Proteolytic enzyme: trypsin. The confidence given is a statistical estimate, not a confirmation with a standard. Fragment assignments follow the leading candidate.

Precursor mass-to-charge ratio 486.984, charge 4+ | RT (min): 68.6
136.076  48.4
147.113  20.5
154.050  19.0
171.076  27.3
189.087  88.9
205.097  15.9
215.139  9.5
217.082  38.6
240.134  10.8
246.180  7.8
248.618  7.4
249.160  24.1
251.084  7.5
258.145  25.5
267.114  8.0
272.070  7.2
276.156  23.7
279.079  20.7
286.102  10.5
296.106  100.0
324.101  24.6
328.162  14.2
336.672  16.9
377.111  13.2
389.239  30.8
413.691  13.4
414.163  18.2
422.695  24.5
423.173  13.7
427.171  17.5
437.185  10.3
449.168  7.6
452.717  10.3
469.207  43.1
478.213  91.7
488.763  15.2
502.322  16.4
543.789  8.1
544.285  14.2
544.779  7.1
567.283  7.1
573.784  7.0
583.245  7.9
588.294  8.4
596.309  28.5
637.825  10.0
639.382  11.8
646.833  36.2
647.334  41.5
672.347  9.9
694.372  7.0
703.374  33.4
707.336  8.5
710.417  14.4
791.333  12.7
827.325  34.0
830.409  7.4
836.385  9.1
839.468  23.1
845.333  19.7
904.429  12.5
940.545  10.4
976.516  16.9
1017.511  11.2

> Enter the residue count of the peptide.
16 residues in total.

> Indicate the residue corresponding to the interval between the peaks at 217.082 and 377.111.
Taking the difference yields 160.029, in agreement with cysteine (C) with carbamidomethylation, residue mass 160.031.

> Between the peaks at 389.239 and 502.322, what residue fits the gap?
A difference of 113.083 is observed; it matches leucine or isoleucine (L/I), residue mass 113.084.

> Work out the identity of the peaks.
136.076  Imm-Y
147.113  y1
189.087  a2
217.082  b2
258.145  y2-H2O
276.156  y2
377.111  b3
389.239  y3
437.185  internal C[+57.0215]YL
488.763  y8++
502.322  y4
543.789  y9-H2O++
544.285  y9-NH3++
596.309  y10++
637.825  y11-H2O++
639.382  y5
646.833  y11++
647.334  y11++ M+1
694.372  y12-H2O++
703.374  y12++
710.417  y6
839.468  y7
976.516  y8

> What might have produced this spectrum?
SEC[+57.0215]YLTSQHEAHILEK
ID confidence: 0.99

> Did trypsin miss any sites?
No missed sites.

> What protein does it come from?
Fructose-1,6-bisphosphatase class 1 (fbp, A0A0L0Q431, Helicobacter pylori), residues 270 to 285.